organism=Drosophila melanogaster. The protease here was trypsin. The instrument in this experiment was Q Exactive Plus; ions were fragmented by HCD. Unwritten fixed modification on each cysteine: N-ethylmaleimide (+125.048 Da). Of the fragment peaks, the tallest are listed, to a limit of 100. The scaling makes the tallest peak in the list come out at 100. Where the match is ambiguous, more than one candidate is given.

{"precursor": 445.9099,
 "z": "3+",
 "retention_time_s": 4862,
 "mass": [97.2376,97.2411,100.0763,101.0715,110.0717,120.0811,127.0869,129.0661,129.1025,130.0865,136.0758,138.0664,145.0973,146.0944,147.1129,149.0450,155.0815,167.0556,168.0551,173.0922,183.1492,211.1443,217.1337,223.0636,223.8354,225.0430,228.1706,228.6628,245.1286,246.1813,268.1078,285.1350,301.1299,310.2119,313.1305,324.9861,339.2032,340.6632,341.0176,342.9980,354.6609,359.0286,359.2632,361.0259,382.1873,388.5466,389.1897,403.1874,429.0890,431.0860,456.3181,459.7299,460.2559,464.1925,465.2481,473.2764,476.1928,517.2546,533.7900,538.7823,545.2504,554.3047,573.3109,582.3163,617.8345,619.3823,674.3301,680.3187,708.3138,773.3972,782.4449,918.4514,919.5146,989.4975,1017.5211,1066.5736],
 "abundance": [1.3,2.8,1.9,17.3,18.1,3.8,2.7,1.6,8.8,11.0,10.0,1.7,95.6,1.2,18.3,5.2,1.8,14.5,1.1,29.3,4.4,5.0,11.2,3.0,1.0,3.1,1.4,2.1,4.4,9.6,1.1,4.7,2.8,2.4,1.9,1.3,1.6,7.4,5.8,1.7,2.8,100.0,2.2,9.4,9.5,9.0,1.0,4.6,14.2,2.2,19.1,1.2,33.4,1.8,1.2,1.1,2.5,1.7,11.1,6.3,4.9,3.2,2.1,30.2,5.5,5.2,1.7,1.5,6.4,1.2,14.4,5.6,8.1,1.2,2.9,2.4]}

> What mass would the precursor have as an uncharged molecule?
Using (m/z − 1.00728) × 3, the mass is 1334.708 Da.

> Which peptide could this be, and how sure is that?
{"TAPFHYYPLVK": "99%"}

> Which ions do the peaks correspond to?
147.1129 [y1]; 246.1813 [y2]; 359.2632 [y3]; 456.3181 [y4]; 228.6628 [y4^2+]; 619.3823 [y5]; 782.4449 [y6]; 460.2559 [y7^2+]; 1066.5736 [y8]; 533.7900 [y8^2+]; 582.3163 [y9^2+]; 388.5466 [y9^3+]; 617.8345 [y10^2+]; 173.0922 [b2]; 129.1025 [y1-H2O]; 130.0865 [y1-NH3]; 228.1706 [y2-H2O]; 155.0815 [b2-H2O]; 145.0973 [a2]; 183.1492 [internal PL-CO]; 211.1443 [internal PL]; 217.1337 [internal PF-CO]; 245.1286 [internal PF]; 285.1350 [internal FH]; 301.1299 [internal HY]; 310.2119 [internal PLV]; 382.1873 [internal PFH]; 464.1925 [internal HYY]; 473.2764 [internal YPLV]; 545.2504 [internal PFHY]; 708.3138 [internal PFHYY]; 110.0717 [H immonium]; 120.0811 [F immonium]; 136.0758 [Y immonium]